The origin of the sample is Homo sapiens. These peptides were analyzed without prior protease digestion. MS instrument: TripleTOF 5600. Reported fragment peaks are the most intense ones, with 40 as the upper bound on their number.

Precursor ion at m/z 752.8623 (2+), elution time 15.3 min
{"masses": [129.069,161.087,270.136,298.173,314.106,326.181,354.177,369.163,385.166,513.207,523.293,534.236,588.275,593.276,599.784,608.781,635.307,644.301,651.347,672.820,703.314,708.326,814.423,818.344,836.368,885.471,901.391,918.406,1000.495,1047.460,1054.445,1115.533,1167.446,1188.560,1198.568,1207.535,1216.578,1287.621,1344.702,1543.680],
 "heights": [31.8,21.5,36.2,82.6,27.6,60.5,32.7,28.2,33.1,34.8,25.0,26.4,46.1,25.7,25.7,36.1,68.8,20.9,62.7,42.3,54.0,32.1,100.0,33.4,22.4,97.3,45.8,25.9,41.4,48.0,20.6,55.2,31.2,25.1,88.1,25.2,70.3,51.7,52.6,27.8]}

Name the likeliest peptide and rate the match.
SPIPGAGAYADDTAGAA 0.95

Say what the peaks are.
y2 (161.087); y14 (1207.535); b3 (298.173); b6 (523.293); b8 (651.347); b9 (814.423); b10 (885.471); b11 (1000.495); b12 (1115.533); b13 (1216.578); b14 (1287.621); y9-H2O (836.368); b13-H2O (1198.568); a13 (1188.560); internal GA (129.069); internal PGAGA (354.177)

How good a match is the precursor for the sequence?
Against the calculated m/z of 752.8494, the error is +17.2 ppm.

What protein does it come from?
N(4)-(beta-N-acetylglucosaminyl)-L-asparaginase (AGA, P20933), residues 238 to 254.

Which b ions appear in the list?
b3, b6, b8, b9, b10, b11, b12, b13 and b14.